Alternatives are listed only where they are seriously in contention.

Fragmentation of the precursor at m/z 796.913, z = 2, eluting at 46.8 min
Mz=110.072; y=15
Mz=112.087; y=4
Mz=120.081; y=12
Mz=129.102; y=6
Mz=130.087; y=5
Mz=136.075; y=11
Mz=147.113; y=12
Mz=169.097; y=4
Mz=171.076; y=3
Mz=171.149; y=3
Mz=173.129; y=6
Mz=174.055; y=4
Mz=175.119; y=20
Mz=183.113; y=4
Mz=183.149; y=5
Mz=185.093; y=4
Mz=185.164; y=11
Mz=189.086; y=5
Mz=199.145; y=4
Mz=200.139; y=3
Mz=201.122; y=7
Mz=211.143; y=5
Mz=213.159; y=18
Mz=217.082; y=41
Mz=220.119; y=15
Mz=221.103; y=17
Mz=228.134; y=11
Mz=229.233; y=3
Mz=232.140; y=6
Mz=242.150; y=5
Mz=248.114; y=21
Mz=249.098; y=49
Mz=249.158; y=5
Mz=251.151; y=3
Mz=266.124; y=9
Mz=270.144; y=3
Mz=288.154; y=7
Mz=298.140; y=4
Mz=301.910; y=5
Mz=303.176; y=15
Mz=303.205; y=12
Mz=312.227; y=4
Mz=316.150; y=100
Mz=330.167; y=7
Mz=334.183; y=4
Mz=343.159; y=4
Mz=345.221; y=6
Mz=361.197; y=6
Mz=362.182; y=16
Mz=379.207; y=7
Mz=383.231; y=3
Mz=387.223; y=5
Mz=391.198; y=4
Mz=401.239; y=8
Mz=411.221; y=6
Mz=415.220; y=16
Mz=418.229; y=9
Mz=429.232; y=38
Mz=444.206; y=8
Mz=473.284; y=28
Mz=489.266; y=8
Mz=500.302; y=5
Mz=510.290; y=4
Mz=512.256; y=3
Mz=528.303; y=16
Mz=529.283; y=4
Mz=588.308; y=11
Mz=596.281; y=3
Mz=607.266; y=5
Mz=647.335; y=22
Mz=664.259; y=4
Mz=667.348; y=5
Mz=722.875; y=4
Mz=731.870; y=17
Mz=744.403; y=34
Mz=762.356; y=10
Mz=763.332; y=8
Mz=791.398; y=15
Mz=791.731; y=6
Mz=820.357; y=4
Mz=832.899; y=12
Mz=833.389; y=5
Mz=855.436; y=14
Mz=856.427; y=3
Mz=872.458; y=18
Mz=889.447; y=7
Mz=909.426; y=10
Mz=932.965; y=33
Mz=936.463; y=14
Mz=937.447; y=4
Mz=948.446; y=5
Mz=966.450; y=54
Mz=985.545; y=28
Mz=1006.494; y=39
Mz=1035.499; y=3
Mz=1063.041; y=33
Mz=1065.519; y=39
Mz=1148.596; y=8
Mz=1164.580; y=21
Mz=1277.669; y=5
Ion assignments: y1 +K (147.113), y3 +GV (303.205), y4 +D (418.229), y5 +A (489.266), y7 +GT (647.335), y8 +D (762.356), y9 +F (909.426), y10 +G (966.450), y11 +V (1065.519), y12 +V (1164.580), y13 +I (1277.669), b2 +TD (217.082), b3 +V (316.150), b4 +I (429.232), b5 +V (528.303), y1-H2O (129.102), y1-NH3 (130.087), y10-H2O (948.446), b3-H2O (298.140), b4-H2O (411.221), b5-H2O (510.290), a2 (189.086), a3 (288.154), a4 (401.239), int VIV (312.227), int ADGV (343.159), imm. F (120.081)
Top candidate: TDVIVVGFDGTADGVK
Match confidence: very high
Modifications: none
Calculated mass: 1591.8094 Da
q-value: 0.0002
Precursor neutral mass: 1591.811 Da

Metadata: Digested with trypsin. Fragmentation by HCD; spectra measured on Q Exactive.